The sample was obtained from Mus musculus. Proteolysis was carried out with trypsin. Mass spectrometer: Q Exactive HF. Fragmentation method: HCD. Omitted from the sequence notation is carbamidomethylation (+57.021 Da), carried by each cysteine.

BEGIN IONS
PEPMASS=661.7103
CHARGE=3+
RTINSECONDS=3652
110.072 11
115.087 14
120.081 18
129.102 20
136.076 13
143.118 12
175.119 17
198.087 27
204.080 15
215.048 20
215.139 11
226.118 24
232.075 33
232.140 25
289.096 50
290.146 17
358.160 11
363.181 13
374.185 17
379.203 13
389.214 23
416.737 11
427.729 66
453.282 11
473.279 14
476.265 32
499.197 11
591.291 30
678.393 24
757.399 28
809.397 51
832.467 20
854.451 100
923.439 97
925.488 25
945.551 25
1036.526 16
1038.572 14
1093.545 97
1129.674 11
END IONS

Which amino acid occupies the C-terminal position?
It is arginine (R).

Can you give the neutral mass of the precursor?
The value is 1982.109 Da, the product of (m/z − 1.00728) and 3.

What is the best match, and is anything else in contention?
KPNLPQPGILAPPWLEGR (confidence 99%)

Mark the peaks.
y7 854.45
y7^2 427.73
y6 757.40
y8 925.49
y2 232.14
b9 945.55
b6 678.39
b8 832.47
y1 175.12
y9 1038.57
b9^2 473.28
y6^2 379.20
b11 1129.67
b4 453.28
b8^2 416.74

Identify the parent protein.
Antigen peptide transporter 2 (Tap2, P36371), residues 449 to 466.

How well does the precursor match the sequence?
The error is -0.6 ppm, given a calculated m/z of 661.7107.